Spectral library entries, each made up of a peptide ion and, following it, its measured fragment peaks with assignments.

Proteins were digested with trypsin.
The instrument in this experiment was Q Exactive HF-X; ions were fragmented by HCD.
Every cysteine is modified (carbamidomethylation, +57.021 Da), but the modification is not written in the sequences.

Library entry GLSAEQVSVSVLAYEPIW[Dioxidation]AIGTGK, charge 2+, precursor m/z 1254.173
129.1040 7 y1-H2O
133.0878 31
177.1146 11
197.1307 7
204.1373 9 y2
258.1117 7 int EQ
288.1231 10 int SAE
300.9414 8
311.1746 9 b4-H2O
329.1491 9 int AEQ
362.2082 49 y4
416.1844 10 int SAEQ
458.2306 11 b5
462.2392 7
475.2968 16 y5
479.2656 7
480.2565 10
497.2452 7
500.2585 9 int PIW[Dioxidation]A
515.2494 10
546.3349 16 y6
554.2679 9
586.2913 18 b6
609.2960 14
613.3413 8 int PIW[Dioxidation]AI
626.3211 11
640.3420 9
657.3690 11 a7
667.3506 17 b7-H2O
668.3399 10 b7-NH3
685.3600 43 b7
737.3564 9
747.3767 8 y7-NH3
754.3863 21 b8-H2O
764.4011 20 y7
772.3917 16 b8
836.4202 9
853.4527 37 b9-H2O
871.4985 32
872.0145 20
905.4448 7
940.4825 11 b10-H2O
958.5023 9 b10
974.5432 100 y9
976.4941 7
1021.5331 7
1039.5612 9 b11-H2O
1085.5756 6 y10-H2O
1103.5891 42 y10
1152.6299 8
1208.6018 9
1266.6538 65 y11
1299.6943 11
1337.6907 71 y12
1435.8220 6
1450.7745 63 y13
1549.8551 18 y14
1636.8783 60 y15
1735.9503 11 y16
1736.9326 7
1742.0022 8
1822.9906 28 y17
1823.9677 16
1922.0216 6
Confidence: strong

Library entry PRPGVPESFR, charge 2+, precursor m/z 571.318
101.0728 5
102.0565 5 imm. E
104.0545 5
110.0730 13
113.0727 7
120.0826 14 imm. F
129.1041 21
130.0884 8
136.0776 21
147.1147 17
150.0570 4
158.0943 6 y1-NH3
170.0946 17
175.1214 27 y1
183.1144 4
185.1078 11
193.0997 5
194.1312 9
195.1154 10
200.1424 7
212.1422 8
214.0563 10
237.1376 19 b2-NH3
249.0932 18
249.1626 9
254.1645 83 b2
255.1428 7
262.1216 28
272.1757 6
288.2075 9
310.1799 28
396.1650 5
407.1973 5
409.2251 23 y3
424.2244 6
425.1883 9
427.2359 9
444.7388 6 y8++
507.3140 11 b5
514.2758 6 y9-NH3++
522.7876 7 y9++
537.2396 4
541.7959 5
547.2947 4
554.2720 5
561.7927 5
562.3000 8
562.8050 23 precursor-NH3++
587.3607 7
618.3028 4
635.3224 12 y5
683.3798 8
716.4041 10
733.4067 17 b7
734.4012 5
747.3804 16
802.4190 10
830.4489 6
866.4062 5
888.4684 100 y8
894.4476 10
896.3922 8
939.5129 7 a9
967.5159 7 b9
Confidence: very strong

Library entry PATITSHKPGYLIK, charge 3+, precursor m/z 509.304
105.0675 11
110.0730 28 imm. H
120.0825 7
129.1040 54 y1-H2O
130.0881 36 y1-NH3
136.0777 7 imm. Y
141.1041 96 a2
147.1148 53 y1
155.0834 6 int PG
169.0994 67 b2
173.0944 7 int AT
187.1466 32 y3++
215.1419 15 int TI
216.1007 21
225.1019 8 int SH
252.1374 11 b3-H2O
260.2003 22 y2
266.1646 20 int HK
268.1690 8
270.1483 29 b3
318.1490 24 int PGY
326.1490 6 int TSH
345.7196 9 y6++
353.1971 8 int SHK
365.2234 6 b4-H2O
373.2852 7 y3
403.2389 15
409.7288 10
413.5735 10
418.7396 8 b8++
431.2343 36 int PGYL
454.2467 15 int TSHK
478.2966 8 y8++
500.2868 6
503.2996 9 precursor-H2O+++
512.2889 7
516.3257 6
521.8123 6 y9++
540.2853 6
544.3196 16 int PGYLI
559.3323 5
567.3319 9
572.3365 18 y10++
611.3282 6
619.8591 6
628.8798 10 y11++
633.8544 7 b12++
668.3814 23
672.4265 8
679.4045 33 y12++
689.3903 6
690.4281 100 y6
705.9170 8 y13-H2O++
714.9233 34 y13++
739.4188 18
801.4736 7
802.4749 14
818.5254 16 y7
884.4724 10
955.5814 6 y8
997.5589 9
1042.6167 6 y9
1098.6073 6
1143.6691 8 y10
Confidence: very strong